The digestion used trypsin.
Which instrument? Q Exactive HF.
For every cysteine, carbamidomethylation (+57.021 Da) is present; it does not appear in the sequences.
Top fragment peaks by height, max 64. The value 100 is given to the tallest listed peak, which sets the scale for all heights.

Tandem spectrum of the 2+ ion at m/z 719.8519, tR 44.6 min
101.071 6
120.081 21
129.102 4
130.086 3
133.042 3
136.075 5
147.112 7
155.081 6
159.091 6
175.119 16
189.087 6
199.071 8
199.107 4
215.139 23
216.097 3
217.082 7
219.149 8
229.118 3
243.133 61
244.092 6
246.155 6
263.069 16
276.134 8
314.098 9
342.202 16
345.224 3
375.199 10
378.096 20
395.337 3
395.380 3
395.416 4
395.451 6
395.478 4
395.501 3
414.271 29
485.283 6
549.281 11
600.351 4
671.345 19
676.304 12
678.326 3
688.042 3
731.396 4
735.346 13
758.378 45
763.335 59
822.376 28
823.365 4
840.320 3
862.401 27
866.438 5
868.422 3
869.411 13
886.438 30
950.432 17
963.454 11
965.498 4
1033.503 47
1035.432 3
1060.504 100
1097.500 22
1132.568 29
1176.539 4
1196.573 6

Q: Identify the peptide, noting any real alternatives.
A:
* IEVFQSGEGM[Oxidation]GIR (99%)

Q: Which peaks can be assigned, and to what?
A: b2 = 243.133 | y10-CH4SO = 1033.503 | y8-CH4SO = 758.378 | y9-CH4SO = 886.438 | y11-CH4SO = 1132.568 | y8 = 822.376 | a2 = 215.139 | y10 = 1097.500 | imm F = 120.081 | y7-CH4SO = 671.345 | y9 = 950.432 | y1 = 175.119 | b3 = 342.202 | y7 = 735.346 | y5 = 549.281 | y11 = 1196.573 | int. GEG = 244.092 | imm Q = 101.071 | y5-CH4SO = 485.283 | y3 = 345.224 | y6 = 678.326
Further peaks fit a co-eluting peptide: M[Oxidation]DDPTVSWDEAR (2+, m/z 719.30): y2 = 246.155 | b2 = 263.069 | y3 = 375.199 | b3 = 378.096 | y5 = 676.304 | y6 = 763.335 | y7 = 862.401 | y8 = 963.454 | y9 = 1060.504